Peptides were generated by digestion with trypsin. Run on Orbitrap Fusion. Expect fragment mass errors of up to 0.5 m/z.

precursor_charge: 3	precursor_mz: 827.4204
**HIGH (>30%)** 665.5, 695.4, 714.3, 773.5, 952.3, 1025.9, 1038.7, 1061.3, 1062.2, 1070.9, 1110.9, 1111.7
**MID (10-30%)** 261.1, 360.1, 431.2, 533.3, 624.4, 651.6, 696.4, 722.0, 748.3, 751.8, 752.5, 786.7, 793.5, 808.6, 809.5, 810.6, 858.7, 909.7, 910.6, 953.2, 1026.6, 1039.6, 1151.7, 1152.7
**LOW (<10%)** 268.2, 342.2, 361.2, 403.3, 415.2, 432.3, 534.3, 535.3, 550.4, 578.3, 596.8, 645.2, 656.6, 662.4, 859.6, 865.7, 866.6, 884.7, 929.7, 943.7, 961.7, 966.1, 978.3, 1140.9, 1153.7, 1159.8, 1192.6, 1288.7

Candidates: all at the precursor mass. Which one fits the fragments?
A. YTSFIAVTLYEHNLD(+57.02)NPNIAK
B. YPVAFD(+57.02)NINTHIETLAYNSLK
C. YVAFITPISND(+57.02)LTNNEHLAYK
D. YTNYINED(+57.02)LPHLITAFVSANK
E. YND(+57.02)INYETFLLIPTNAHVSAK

Answer: B

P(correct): 0.90
Marked peaks:
b2: 261.1
b3-H2O: 342.2
b3: 360.1
a4: 403.3
b4: 431.2
a5: 550.4
b5: 578.3
b10(2+): 596.8
y5: 624.4
y11(2+): 645.2
b11-H2O(2+): 656.6
b11(2+): 665.5
y6: 695.4
y6 13C: 696.4
b12(2+): 722.0
y13(2+): 752.5
y20(3+): 773.5
b13(2+): 786.7
y7: 808.6
b15-H2O(2+): 884.7
y8: 909.7
y8 13C: 910.6
y16(2+): 952.3
y17(2+): 1025.9
y9: 1038.7
y9 13C: 1039.6
y18(2+): 1061.3
y19(2+): 1110.9
y10: 1151.7
y10 13C: 1152.7
b10: 1192.6
y11: 1288.7